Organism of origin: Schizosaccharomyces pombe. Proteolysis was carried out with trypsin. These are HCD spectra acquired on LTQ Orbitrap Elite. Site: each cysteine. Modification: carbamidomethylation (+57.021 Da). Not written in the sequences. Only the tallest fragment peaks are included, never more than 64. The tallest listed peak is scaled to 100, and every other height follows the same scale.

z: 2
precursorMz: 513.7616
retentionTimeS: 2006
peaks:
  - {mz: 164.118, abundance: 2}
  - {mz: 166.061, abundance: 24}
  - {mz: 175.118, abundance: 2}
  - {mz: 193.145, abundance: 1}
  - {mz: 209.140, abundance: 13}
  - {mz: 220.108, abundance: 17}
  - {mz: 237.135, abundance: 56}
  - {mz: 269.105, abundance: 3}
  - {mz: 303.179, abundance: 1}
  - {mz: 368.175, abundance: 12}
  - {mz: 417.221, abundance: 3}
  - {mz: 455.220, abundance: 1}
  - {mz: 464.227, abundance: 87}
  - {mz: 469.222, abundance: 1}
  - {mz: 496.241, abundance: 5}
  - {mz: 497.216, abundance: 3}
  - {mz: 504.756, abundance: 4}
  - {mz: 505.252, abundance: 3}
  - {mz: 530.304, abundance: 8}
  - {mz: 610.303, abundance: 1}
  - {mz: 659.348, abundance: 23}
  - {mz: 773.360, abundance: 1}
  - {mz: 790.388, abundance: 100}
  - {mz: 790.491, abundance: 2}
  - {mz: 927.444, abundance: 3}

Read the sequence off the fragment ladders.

The 2+ precursor ion, m/z 513.7616, has neutral mass 1025.509 Da.

Reading from the C-terminal end, the y series starts at water plus a proton (19.018):
y1 175.118: +156.100 = R
y2 303.179: +128.061 = Q
y3 417.221: +114.042 = N
y4 530.304: +113.083 = L/I
y5 659.348: +129.044 = E
y6 790.388: +131.040 = M
y7 927.444: +137.056 = H
Delta mass, final y ion to intact peptide (MH+): 99.07 = V

b series, read from the N-terminus, beginning at a proton (1.007):
b2 237.135: +236.128 = a gap consistent with H + V
b3 368.175: +131.040 = M
b4 497.216: +129.041 = E
b5 610.303: +113.087 = L/I
What remains between the final b ion and the whole peptide (MH+, less water)? 398.20 = a stretch that the mass alone does not identify

Result: VHMELNQR, 1025.508 Da (calculated). The masses do not tell L from I, so that choice is not read from the ladders.

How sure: secure, 99%
What each peak is:
790.388 → y6
464.227 → y7++
237.135 → b2
659.348 → y5
209.140 → a2
368.175 → b3
530.304 → y4
504.756 → precursor-H2O++
417.221 → y3
269.105 → HM internal
497.216 → b4
927.444 → y7
505.252 → precursor-NH3++
175.118 → y1
455.220 → y7-H2O++
469.222 → a4
610.303 → b5
773.360 → y6-NH3
303.179 → y2